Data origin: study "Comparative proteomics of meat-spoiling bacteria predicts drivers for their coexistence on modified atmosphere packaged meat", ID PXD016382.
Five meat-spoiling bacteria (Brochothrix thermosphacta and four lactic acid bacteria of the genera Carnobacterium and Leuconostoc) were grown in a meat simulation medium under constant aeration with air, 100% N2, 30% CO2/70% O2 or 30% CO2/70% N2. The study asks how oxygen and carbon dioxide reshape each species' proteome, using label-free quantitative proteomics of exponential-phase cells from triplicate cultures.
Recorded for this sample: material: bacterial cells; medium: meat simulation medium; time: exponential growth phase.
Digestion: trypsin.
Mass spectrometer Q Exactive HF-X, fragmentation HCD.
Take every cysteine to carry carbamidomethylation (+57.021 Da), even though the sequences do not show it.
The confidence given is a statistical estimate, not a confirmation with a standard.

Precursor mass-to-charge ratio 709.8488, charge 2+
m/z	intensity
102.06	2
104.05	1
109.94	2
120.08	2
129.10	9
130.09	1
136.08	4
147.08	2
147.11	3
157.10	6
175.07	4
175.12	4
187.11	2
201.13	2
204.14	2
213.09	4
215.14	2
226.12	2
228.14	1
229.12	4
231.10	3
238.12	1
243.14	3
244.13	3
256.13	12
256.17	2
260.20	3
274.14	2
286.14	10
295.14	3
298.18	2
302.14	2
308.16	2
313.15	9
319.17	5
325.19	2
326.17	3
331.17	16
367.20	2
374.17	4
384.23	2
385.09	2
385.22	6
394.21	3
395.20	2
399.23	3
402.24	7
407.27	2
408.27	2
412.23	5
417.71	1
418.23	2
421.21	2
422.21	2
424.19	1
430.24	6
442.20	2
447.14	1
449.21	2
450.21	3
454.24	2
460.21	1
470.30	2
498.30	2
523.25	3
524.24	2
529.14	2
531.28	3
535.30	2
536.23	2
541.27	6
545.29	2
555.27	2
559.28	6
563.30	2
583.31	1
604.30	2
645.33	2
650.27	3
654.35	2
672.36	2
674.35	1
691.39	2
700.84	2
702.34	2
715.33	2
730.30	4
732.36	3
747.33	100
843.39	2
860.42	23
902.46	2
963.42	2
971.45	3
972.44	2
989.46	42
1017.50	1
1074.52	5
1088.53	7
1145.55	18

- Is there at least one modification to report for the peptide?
  The answer is no.

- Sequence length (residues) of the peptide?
  Number of residues: 13.

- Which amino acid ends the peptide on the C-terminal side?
  R, that is, arginine.

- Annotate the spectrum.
  y1 +R = 175.12; y4 +CNS = 536.23; y5 +N = 650.27; y6 +P = 747.33; y6²⁺ = 374.17; y7 +I = 860.42; y8 +E = 989.46; y9 +V = 1088.53; y10 +G = 1145.55; b2 +SS = 175.07; b3 +V = 274.14; b4 +G = 331.17; b5 +V = 430.24; b6 +E = 559.28; b7 +I = 672.36; y6-NH3 = 730.30; y7-NH3 = 843.39; y8-H2O = 971.45; y8-NH3 = 972.44; b3-H2O = 256.13; b4-H2O = 313.15; b5-H2O = 412.23; b6-H2O = 541.27; b7-H2O = 654.35; a2 = 147.08; a5 = 402.24; a6 = 531.28; parent-H2O²⁺ = 700.84; internal-VG-CO = 129.10; internal-VG = 157.10; internal-SV = 187.11; internal-VE-CO = 201.13; internal-EI-CO = 215.14; internal-SVG-H2O = 226.12; internal-VE = 229.12; internal-EI = 243.14; internal-SVG = 244.13; internal-VGV = 256.17; internal-GVE = 286.14; internal-IPN = 325.19; internal-VGVE = 385.22; internal-GVEI = 399.23; internal-EIPN = 454.24; imm. E = 102.06

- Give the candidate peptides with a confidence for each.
  SSVGVEIPNCNSR, 99%

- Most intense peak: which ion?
  m/z 747.33 = y6; the last 6 residues (PNCNSR), charge 1+.

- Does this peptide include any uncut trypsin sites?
  None were missed.

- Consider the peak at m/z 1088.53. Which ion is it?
  The peak at m/z 1088.53 is y9: the last 9 residues (VEIPNCNSR), charge 1+.